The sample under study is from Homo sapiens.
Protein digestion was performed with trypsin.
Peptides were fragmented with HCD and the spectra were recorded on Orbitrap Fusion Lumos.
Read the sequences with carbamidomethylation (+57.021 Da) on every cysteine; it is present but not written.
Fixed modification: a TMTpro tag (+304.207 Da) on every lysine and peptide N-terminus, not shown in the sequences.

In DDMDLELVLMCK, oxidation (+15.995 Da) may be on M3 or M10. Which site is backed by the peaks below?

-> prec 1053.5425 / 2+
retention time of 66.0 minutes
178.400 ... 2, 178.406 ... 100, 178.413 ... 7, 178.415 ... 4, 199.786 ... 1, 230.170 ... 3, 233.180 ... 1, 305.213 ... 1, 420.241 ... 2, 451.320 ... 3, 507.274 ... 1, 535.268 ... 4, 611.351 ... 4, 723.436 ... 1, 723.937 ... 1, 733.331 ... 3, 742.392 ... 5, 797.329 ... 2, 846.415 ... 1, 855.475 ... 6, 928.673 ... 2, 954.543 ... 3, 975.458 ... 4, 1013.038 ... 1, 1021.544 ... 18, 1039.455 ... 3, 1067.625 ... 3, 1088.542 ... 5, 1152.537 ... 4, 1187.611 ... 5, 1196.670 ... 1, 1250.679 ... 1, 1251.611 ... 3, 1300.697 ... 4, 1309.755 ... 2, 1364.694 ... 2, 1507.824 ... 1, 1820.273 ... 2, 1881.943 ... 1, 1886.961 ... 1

y3 at 742.392, y4 at 855.475 and b7 at 1152.537 can be explained by M3 but not by M10. The peptide is DDM[Oxidation]DLELVLMCK, with the modification on M3.

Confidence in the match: 99%
Peak annotations:
451.320 → y1
611.351 → y2
742.392 → y3
855.475 → y4
954.543 → y5
1067.625 → y6
1196.670 → y7
1309.755 → y8
420.241 → b1
535.268 → b2
797.329 → b4
1039.455 → b6
1152.537 → b7
1251.611 → b8
1364.694 → b9
1507.824 → y10-CH4SO
733.331 → b4-CH4SO
846.415 → b5-CH4SO
975.458 → b6-CH4SO
1088.542 → b7-CH4SO
1187.611 → b8-CH4SO
1300.697 → b9-CH4SO
507.274 → a2
1021.544 → parent-CH4SO++
305.213 → whole tag